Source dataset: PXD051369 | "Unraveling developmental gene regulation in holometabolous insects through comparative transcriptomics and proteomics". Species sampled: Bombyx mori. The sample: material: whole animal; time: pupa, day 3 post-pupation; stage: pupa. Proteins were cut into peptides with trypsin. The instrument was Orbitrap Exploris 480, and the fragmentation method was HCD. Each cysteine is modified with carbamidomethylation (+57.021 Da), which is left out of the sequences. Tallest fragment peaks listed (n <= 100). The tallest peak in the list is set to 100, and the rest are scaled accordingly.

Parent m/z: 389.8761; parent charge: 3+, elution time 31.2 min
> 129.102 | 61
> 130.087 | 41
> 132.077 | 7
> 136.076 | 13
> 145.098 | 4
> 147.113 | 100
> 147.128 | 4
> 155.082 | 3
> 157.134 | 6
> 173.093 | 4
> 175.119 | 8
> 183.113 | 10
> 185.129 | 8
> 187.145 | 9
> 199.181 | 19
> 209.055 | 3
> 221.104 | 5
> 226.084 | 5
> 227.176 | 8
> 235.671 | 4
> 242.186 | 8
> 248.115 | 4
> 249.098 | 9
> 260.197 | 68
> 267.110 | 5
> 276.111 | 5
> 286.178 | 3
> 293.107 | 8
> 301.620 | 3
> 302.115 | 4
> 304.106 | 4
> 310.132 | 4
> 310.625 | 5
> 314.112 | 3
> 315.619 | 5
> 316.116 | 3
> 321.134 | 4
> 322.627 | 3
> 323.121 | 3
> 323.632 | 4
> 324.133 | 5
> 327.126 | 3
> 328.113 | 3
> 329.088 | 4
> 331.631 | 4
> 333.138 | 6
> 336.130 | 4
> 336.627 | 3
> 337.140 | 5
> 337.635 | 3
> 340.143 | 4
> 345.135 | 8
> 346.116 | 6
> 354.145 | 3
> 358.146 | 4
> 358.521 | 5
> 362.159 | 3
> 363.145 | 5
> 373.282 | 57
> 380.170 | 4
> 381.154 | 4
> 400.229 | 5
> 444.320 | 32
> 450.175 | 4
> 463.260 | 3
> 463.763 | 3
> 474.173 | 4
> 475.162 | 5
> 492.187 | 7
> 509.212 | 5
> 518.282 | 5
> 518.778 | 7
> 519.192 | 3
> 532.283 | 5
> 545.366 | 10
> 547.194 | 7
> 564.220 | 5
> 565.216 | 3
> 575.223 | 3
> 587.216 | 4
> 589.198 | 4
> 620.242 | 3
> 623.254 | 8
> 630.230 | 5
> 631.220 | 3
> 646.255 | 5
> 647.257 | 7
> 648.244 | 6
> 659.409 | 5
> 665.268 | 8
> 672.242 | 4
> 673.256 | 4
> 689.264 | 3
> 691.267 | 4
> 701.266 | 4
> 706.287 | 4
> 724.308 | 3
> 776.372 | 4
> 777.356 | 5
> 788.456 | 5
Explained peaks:
147.113 y(1)
260.197 y(2)
129.102 y(1)-H2O
373.282 y(3)
130.087 y(1)-NH3
444.320 y(4)
199.181 internal LL-CO
545.366 y(5)
187.145 y(3)++
249.098 internal HE-H2O
242.186 y(2)-H2O
185.129 internal AL
227.176 internal LL
623.254 b(5)
518.778 y(9)-NH3++
492.187 b(4)-NH3
157.134 internal AL-CO
267.110 internal HE
363.145 b(3)-NH3
788.456 y(7)
509.212 b(4)
659.409 y(6)
226.084 b(2)-NH3
518.282 y(9)-H2O++
380.170 b(3)
173.093 internal TA
145.098 internal TA-CO
381.154 internal HEN
706.287 b(6)-H2O
724.308 b(6)
286.178 internal TAL
354.145 b(6)-NH3++
155.082 internal TA-H2O
362.159 b(3)-H2O
463.763 y(8)++ isotope
463.260 y(8)++
Best candidate: NQHENTALLK
Reliability: 0.99
Other contenders: -
PTMs: none
Molecular formula: C49H82N16O17
Mass error: +1.8 ppm
Bonds covered: 8 of 9
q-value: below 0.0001
Stretches of unproven order: N1-Q2